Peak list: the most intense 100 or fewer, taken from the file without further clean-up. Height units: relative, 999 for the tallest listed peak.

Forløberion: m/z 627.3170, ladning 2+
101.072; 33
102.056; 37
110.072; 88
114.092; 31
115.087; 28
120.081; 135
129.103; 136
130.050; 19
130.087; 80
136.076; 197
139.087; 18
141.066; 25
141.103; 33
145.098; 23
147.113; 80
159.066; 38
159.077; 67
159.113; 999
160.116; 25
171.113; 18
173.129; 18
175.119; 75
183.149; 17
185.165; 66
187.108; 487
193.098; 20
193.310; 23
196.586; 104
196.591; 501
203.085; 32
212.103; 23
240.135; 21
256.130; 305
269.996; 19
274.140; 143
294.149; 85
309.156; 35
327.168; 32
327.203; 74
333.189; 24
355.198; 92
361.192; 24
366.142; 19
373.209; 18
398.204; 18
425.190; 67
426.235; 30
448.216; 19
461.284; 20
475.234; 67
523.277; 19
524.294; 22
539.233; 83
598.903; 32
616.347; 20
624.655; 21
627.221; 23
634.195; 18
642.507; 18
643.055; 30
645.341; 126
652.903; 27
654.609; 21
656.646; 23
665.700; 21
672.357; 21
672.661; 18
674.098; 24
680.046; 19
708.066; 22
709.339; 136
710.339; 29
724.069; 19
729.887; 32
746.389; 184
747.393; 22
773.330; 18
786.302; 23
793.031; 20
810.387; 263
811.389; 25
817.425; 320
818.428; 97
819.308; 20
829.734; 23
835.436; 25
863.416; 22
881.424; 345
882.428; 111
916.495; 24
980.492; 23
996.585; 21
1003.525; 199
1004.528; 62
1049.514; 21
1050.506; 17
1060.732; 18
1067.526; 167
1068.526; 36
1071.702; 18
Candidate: SVSVATGLNMM[Oxidation]K
Match confidence: strong
Theoretical neutral mass: 1252.6155 Da; Explained intensity: 67%; Backbone bonds with an ion: 9 of 11; Taxon: Homo sapiens; Observed mass: 1252.619 Da; Order not shown by the fragments: S1-V2, G7-L8
Ion assignments: y1 147.113, y2 294.149, y3 425.190, y4 539.233, y6 709.339, y7 810.387, y8 881.424, y9 980.492, y10 1067.526, b2 187.108, b3 274.140, b4 373.209, y1-H2O 129.103, y1-NH3 130.087, y3-CH4SO 361.192, y4-CH4SO 475.234, y6-CH4SO 645.341, y7-CH4SO 746.389, y8-CH4SO 817.425, y8-H2O 863.416, y9-CH4SO 916.495, y10-CH4SO 1003.525, y10-H2O 1049.514, b3-H2O 256.130, b4-H2O 355.198, b5-H2O 426.235, a2 159.113, internal-TG-H2O 141.066, internal-TG 159.077, internal-VA 171.113, a2 isotope 160.116, y6 isotope 710.339, y7-CH4SO isotope 747.393, y7 isotope 811.389, y8-CH4SO isotope 818.428, y8 isotope 882.428, y10-CH4SO isotope 1004.528, y10 isotope 1068.526

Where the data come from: Source species: Homo sapiens. Conditions of this sample: strain: HEK293; material: cells; fraction: 11. The enzyme used for digestion was trypsin. Precursors were fragmented using HCD.